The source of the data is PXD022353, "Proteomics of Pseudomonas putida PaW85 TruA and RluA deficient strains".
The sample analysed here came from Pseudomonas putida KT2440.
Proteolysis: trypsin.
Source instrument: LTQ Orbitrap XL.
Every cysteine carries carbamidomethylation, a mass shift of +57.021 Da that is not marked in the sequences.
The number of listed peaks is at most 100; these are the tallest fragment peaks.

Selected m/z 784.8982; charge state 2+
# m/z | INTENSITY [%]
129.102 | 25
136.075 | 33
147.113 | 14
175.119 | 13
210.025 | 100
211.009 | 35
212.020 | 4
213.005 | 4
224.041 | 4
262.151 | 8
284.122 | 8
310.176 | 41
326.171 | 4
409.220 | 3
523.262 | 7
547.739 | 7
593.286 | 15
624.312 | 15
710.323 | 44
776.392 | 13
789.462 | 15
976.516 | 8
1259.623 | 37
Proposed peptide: LDRYLDVTPADYK
Match probability: 90%
Mods: none; Formula: C71H109N17O23; Calculated monoisotopic mass: 1567.7882 Da; Precursor mass error: -4.1 ppm; Intensity explained: 42%; Bond coverage: 4 of 12; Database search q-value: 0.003; Order not shown by the fragments: L1-D6, V7-T8, P9-D11
Matched peaks: y1 147.113, y2 310.176, y5 593.286, b6 776.392, b8 976.516, b11 1259.623, y1-H2O 129.102, int PAD 284.122, Y immonium 136.075